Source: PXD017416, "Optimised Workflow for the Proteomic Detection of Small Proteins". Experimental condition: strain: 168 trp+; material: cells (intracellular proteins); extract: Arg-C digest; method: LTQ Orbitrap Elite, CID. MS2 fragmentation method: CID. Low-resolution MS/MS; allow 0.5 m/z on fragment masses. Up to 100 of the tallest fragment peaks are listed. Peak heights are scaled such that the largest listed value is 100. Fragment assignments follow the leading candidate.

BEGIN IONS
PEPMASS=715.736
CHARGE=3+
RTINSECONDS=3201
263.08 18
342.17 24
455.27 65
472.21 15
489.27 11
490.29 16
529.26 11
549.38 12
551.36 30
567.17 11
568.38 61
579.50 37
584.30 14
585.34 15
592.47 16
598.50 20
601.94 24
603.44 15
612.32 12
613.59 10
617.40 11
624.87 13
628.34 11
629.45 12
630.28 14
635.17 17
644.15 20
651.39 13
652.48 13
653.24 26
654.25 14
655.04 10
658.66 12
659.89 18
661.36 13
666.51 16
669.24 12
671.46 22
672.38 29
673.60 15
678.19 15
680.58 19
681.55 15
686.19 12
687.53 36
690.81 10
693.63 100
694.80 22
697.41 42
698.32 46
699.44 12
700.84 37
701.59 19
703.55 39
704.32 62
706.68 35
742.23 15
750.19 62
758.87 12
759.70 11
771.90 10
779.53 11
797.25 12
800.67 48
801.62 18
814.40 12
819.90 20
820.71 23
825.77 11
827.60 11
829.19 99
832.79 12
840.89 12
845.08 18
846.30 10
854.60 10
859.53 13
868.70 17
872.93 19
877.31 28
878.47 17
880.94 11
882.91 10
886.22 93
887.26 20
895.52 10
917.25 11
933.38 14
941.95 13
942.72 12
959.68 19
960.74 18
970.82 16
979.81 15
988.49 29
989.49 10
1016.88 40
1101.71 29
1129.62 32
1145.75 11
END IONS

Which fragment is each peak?
- y(2), 263.08
- y(4), 490.29
- y(10)(2+), 579.50
- y(11)(2+), 644.15
- y(12)(2+), 693.63
- y(13)(2+), 750.19
- y(14)(2+), 800.67
- y(15)(2+), 829.19
- y(16)(2+), 886.22
- y(19)(2+), 1016.88
- b(5), 489.27
- b(9), 859.53
- b(10), 988.49
- b(14)(2+), 706.68
- b(18)(2+), 941.95
- b(5)-NH3 or y(4)-H2O, 472.21
- y(8) or y(17)(2+), 959.68
- b(10) M+1, 989.49

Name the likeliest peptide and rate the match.
LGGFNGTIVEPTILKDVKPF (confidence 0.99)

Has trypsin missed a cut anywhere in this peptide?
1, on the C-terminal side of K15.

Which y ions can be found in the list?
y2, y4, y10, y11, y12, y13, y14, y15, y16 and y19.

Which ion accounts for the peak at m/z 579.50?
Ion: y(10)(2+). m/z: 579.50. Corresponds to the last 10 residues (PTILKDVKPF), charge 2+.